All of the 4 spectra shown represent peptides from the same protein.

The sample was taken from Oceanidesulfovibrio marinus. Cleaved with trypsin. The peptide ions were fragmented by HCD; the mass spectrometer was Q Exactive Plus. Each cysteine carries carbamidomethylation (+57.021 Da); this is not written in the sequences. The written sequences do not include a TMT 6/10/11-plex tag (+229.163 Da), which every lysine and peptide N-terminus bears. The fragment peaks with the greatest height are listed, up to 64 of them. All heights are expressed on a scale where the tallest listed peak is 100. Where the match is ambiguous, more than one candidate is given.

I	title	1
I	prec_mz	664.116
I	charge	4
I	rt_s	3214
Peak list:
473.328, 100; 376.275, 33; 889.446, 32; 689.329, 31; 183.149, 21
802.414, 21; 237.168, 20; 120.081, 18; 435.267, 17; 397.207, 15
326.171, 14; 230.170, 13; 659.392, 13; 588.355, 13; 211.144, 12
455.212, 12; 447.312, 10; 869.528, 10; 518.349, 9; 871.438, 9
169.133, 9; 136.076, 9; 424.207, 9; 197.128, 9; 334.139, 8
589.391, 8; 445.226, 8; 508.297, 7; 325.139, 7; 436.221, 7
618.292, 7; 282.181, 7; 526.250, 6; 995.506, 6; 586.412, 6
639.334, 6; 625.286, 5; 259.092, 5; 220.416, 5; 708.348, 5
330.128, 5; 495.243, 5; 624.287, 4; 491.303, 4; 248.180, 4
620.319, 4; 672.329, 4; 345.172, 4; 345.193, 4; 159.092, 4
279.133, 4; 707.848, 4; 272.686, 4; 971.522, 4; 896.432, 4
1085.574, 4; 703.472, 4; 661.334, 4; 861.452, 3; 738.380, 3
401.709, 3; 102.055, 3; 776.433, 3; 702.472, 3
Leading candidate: DESGALSPVEEALVGTPIADPK, 99%
Identified fragments: imm E = 102.055, internal PV-CO = 169.133, internal PI-CO = 183.149, internal PV = 197.128, internal PI = 211.144, cleaved tag = 230.170, y2++ = 237.168, internal EE = 259.092, internal PIA = 282.181, internal PVE = 326.171, internal EEA = 330.128, b1 = 345.193, y1 = 376.275, internal PIAD = 397.207, y6++ = 435.267, internal PVEE = 455.212, y2 = 473.328, internal PVEEA = 526.250, y3 = 588.355, b4 = 618.292, internal PVEEAL = 639.334, y4 = 659.392, a5 = 661.334, b5 = 689.329, y13-NH3++ = 776.433, b6 = 802.414, a7 = 861.452, y6 = 869.528, b7-H2O = 871.438, b7 = 889.446, b9 = 1085.574

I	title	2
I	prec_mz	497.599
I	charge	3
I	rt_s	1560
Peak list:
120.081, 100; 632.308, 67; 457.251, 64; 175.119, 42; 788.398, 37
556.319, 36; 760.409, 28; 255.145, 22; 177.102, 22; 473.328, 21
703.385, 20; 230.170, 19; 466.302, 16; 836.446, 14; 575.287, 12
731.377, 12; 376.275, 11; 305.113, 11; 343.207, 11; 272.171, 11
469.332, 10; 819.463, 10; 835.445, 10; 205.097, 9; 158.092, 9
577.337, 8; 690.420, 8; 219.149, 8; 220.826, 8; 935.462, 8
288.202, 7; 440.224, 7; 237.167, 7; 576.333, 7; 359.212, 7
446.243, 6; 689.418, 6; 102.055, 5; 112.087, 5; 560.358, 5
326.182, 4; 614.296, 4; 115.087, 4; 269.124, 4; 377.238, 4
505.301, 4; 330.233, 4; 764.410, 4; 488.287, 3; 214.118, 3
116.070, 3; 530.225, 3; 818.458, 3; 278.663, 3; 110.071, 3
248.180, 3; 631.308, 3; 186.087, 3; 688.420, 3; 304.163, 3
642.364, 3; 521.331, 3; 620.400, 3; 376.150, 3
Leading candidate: ESEGVGFVNAPR, 99%
Identified fragments: imm E = 102.055, imm R-NH3 = 112.087, imm F = 120.081, y1-NH3 = 158.092, y1 = 175.119, internal GF-CO = 177.102, internal NA = 186.087, internal GF = 205.097, internal VN = 214.118, cleaved tag = 230.170, y2-NH3 = 255.145, y2 = 272.171, y5++ = 278.663, internal VGF = 304.163, y3-NH3 = 326.182, y3 = 343.207, b1 = 359.212, y4-NH3 = 440.224, b2 = 446.243, y4 = 457.251, y5 = 556.319, b3 = 575.287, b4-H2O = 614.296, b4 = 632.308, y6 = 703.385, b5 = 731.377, y7 = 760.409, b6 = 788.398, b7 = 935.462

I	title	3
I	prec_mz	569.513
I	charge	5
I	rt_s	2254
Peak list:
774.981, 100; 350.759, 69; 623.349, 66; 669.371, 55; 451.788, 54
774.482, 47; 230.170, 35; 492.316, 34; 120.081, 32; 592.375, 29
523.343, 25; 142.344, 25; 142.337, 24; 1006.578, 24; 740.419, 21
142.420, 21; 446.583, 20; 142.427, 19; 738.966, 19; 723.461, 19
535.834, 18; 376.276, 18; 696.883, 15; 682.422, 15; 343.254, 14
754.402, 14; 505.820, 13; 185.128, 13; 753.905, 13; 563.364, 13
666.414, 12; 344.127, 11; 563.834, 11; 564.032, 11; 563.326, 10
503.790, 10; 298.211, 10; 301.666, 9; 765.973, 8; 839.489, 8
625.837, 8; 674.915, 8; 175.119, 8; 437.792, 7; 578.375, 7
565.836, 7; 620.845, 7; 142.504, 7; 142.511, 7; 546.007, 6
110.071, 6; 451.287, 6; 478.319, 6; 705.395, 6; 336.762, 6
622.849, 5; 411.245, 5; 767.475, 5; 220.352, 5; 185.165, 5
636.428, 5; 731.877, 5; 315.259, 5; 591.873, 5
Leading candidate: DLSKPMDFNPDDIKEHVR, 98%
Identified fragments: imm H = 110.071, imm F = 120.081, y1 = 175.119, cleaved tag = 230.170, internal PMD = 344.127, y3 = 411.245, y9+++ = 446.583, b4++ = 451.788, y6++ = 505.820, y7++ = 563.326, b6++ = 565.836, y8++ = 620.845, b7++ = 623.349, y9++ = 669.371, b8++ = 696.883, b9++ = 753.905, b9++ isotope = 754.402

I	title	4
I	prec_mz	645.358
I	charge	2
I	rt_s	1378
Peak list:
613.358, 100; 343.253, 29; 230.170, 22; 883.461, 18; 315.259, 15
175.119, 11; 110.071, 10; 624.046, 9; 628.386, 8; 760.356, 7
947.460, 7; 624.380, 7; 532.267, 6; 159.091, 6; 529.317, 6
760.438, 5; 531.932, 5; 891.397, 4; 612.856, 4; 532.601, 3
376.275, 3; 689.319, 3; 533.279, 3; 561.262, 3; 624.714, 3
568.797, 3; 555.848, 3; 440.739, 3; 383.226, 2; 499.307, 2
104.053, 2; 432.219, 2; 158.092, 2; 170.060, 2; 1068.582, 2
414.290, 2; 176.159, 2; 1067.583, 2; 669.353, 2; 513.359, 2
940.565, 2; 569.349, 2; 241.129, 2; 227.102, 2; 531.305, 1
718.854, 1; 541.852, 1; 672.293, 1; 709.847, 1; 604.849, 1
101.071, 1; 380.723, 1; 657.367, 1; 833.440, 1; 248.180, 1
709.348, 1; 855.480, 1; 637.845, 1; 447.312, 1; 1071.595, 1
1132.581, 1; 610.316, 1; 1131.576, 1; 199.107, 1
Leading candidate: IPENATIM[+15.9949]R, 98%
Identified fragments: imm M = 104.053, y1-NH3 = 158.092, y1 = 175.119, cleaved tag = 230.170, a1 = 315.259, b1 = 343.253, b3 = 569.349, precursor-CH4SO++ = 613.358, y6-CH4SO = 657.367, b6 = 855.480, y8-CH4SO = 883.461, y8 = 947.460

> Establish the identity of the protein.
Periplasmic [NiFe] hydrogenase large subunit (DQK91_07035, A0A6P1ZIP9).

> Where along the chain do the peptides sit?
IPENATIMR (91-99), DLSKPMDFNPDDIKEHVR (310-327), ESEGVGFVNAPR (455-466), DESGALSPVEEALVGTPIADPK (497-518).

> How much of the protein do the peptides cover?
Of the 554 residues in the protein, the peptides cover 61, or 11%.